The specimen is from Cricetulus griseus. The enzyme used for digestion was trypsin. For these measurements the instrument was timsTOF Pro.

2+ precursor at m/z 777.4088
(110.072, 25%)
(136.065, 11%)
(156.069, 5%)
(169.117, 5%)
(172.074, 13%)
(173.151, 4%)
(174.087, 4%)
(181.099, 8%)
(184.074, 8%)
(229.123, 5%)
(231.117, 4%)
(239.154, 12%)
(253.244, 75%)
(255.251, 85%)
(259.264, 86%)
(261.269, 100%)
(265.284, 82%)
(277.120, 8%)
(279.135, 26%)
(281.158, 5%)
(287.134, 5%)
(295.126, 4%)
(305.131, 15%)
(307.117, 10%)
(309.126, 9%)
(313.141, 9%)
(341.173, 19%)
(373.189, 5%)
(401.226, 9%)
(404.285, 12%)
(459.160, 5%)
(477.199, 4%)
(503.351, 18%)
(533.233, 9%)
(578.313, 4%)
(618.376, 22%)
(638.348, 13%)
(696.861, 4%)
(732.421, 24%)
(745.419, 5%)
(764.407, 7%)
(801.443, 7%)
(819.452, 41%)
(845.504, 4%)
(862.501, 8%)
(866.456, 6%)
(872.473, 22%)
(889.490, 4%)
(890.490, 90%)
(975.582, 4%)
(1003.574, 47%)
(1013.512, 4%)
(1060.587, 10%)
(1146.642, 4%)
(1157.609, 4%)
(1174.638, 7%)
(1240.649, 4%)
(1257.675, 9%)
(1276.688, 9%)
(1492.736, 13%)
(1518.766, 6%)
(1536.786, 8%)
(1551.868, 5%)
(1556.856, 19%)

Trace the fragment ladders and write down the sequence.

The precursor has m/z 777.4088 and charge 2+, which gives a neutral mass of 1552.803 Da.

Reading the b ions from the N-terminus, with a proton (1.007) as the start:
b1 404.285: +403.278 = V with the terminal +304.21
b2 503.351: +99.066 = V
b3 618.376: +115.025 = D
b4 732.421: +114.045 = N
b5 819.452: +87.031 = S
b6 890.490: +71.038 = A
b7 1003.574: +113.084 = L/I
b8 1060.587: +57.013 = G
b9 1174.638: +114.051 = N
Delta (MH+ - H2O - last b): 361.16 = an unassigned stretch

Together the steps give (tmtpro)-VVDNSALGN<361.16>, with each open stretch written as its mass. Leu and Ile weigh the same, so both are written L.

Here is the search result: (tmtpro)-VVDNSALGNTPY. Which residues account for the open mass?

361.16 = TPY (calculated 361.164)
Whole peptide: calculated 1552.806 Da, measured 1552.803.

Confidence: 0.99
Peak assignments:
- y2, 279.135
- b1, 404.285
- y4-NH3, 477.199
- b2, 503.351
- y5-H2O, 533.233
- b3, 618.376
- b4, 732.421
- b5-H2O, 801.443
- b5, 819.452
- a6, 862.501
- b6-H2O, 872.473
- b6, 890.490
- a7, 975.582
- b7, 1003.574
- b8, 1060.587
- a9, 1146.642
- b9-NH3, 1157.609
- b9, 1174.638
- b10-H2O, 1257.675